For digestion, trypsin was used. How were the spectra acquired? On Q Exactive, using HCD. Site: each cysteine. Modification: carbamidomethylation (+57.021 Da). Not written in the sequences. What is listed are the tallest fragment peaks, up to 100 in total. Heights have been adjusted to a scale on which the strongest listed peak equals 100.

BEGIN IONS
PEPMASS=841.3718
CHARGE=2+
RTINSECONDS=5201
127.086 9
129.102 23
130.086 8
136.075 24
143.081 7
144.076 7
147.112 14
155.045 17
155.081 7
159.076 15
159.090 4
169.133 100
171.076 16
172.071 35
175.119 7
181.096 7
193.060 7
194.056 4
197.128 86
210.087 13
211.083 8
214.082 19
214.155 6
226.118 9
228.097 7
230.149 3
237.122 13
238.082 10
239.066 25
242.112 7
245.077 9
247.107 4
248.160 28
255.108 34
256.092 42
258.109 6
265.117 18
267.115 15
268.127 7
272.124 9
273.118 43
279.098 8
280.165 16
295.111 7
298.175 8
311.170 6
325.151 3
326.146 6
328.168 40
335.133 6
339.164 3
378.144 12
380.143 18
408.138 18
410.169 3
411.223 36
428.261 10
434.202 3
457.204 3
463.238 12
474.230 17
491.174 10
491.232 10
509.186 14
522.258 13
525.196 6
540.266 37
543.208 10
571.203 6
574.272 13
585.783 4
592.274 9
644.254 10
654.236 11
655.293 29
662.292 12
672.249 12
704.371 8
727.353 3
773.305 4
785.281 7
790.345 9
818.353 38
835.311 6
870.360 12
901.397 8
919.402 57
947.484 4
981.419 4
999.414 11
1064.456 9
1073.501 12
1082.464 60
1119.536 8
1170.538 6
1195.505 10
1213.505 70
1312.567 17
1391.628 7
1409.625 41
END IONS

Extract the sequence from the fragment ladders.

Precursor m/z = 841.3718, charge = 2+, neutral mass = 1680.729 Da.

y ions: C-terminus first, starting mass water plus a proton (19.018):
y1 147.112: +128.094 = K
y2 248.160: +101.048 = T
y3 411.223: +163.063 = Y
y4 540.266: +129.043 = E
y5 655.293: +115.027 = D
y6 818.353: +163.060 = Y
y7 919.402: +101.049 = T
y8 1082.464: +163.062 = Y
y9 1213.505: +131.041 = M
y10 1312.567: +99.062 = V
y11 1409.625: +97.058 = P
Step from the last y ion to MH+: 272.11 = unidentified residues

The b-ion series, read from the N-terminus, with a start of 1.007 (one proton):
b2 172.071: +171.064 = a gap, perhaps G + N
b3 273.118: +101.047 = T

Combined: [171.064 Da]TPVMYTYDEYTK. These steps give only the mass of each gap.

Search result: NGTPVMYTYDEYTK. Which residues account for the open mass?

171.064: NG, 171.064 by calculation
The whole peptide comes to 1680.734 Da, against 1680.729 measured.

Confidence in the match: very high, 99%
Fragment annotation:
ion	m/z
y1+	147.112
y2+	248.160
y3+	411.223
y4+	540.266
y5+	655.293
y6+	818.353
y7+	919.402
y8+	1082.464
y9+	1213.505
y10+	1312.567
y11+	1409.625
b2+	172.071
b3+	273.118
y1-H2O+	129.102
y1-NH3+	130.086
y2-H2O+	230.149
y4-H2O+	522.258
y7-H2O+	901.397
y8-H2O+	1064.456
y9-H2O+	1195.505
b2-NH3+	155.045
b3-H2O+	255.108
b3-NH3+	256.092
a2+	144.076
internal GT	159.076
internal PV-CO	169.133
internal PV	197.128
internal YT-CO	237.122
internal DE	245.077
internal YT-H2O	247.107
internal YT	265.117
internal MY-CO	267.115
internal YD	279.098
internal TPV-H2O	280.165
internal MY	295.111
internal TPV	298.175
internal PVM	328.168
internal TYD	380.143
internal YDE	408.138
internal PVMY	491.232
internal TYDE	509.186
internal YTYD	543.208
internal YDEY	571.203
internal PVMYT	592.274
imm. Y	136.075